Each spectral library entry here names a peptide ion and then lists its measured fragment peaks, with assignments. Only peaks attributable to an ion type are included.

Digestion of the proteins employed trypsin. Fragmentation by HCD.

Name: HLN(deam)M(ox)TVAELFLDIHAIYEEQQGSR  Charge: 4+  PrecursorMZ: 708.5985
  120.0799;25 immonium F
  201.0859;29 AE internal
  251.1493;31 b2
  319.1721;36 y3
  357.1702;29 b6^2
  447.2289;34 y4
  575.2910;36 y5
  596.2595;35 b5-18
  614.2645;52 b5
  659.3156;40 y11^2
  704.3431;32 y6
  713.3376;43 b6
  773.3708;22 y13^2
  784.3641;36 b7
  829.9138;50 y14^2
  833.3793;41 y7
  903.4435;100 y15^2
  913.4105;91 b8
  918.4720;38 b16^2
  959.9866;39 y16^2
  996.4433;85 y8
  1024.5033;31 y17^2
  1026.4910;39 b9
  1060.0139;63 y18^2
  1109.5256;59 y9
  1180.5609;68 y10
  1317.6287;48 y11
P(correct): 95%

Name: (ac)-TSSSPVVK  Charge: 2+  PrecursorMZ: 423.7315
  74.0595;8 immonium T
  84.0803;16 immonium K-17
  116.0699;56 a1
  129.1015;34 y1-18
  130.0854;23 y1-17
  147.1120;54 y1
  157.0963;15 SP-28 internal
  169.1327;16 PV-28 internal
  185.0912;48 SP internal
  197.1277;20 PV internal
  203.1019;33 a2
  213.0863;34 b2-18
  231.0964;11 b2
  246.1804;45 y2
  254.1126;10 SSP-18 internal
  256.1645;10 y5-18^2
  272.1233;9 SSP internal
  284.1599;12 SPV internal
  296.1968;20 PVV internal
  343.1974;11 y7-18^2
  371.1919;25 SSPV internal
  387.1516;8 b4-18
  442.3018;51 y4
  529.3330;29 y5
  616.3661;100 y6
  703.3979;65 y7
P(correct): 85%